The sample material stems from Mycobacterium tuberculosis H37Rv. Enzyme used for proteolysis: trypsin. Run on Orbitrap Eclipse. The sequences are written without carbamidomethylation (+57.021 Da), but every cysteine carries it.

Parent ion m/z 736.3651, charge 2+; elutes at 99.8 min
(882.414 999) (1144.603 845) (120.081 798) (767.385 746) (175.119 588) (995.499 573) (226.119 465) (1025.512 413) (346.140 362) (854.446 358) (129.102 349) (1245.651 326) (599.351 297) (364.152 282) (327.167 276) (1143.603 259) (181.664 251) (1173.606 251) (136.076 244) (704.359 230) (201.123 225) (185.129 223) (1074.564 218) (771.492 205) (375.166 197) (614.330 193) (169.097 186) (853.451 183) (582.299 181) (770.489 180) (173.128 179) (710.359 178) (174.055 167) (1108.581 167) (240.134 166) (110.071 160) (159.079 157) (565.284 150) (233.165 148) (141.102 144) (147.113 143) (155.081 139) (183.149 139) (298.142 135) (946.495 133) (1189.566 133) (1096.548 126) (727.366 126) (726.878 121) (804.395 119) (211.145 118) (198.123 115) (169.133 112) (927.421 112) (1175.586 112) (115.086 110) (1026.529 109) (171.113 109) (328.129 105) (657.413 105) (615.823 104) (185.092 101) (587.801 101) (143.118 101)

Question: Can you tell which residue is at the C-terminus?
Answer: Arginine, R.

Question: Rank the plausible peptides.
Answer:
#1 ESFLLDGGAPFYR [99%]

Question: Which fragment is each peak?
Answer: 120.081 (imm F); 136.076 (imm Y); 175.119 (y1); 226.119 (int GAP); 346.140 (b3-H2O); 364.152 (b3); 565.284 (y4-NH3); 582.299 (y4); 710.359 (y6); 727.366 (p-H2O 2+); 767.385 (y7); 882.414 (y8); 995.499 (y9); 1108.581 (y10)

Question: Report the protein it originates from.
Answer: Alpha-methylacyl-CoA racemase (far, I6Y8Y0), residues 215 to 227.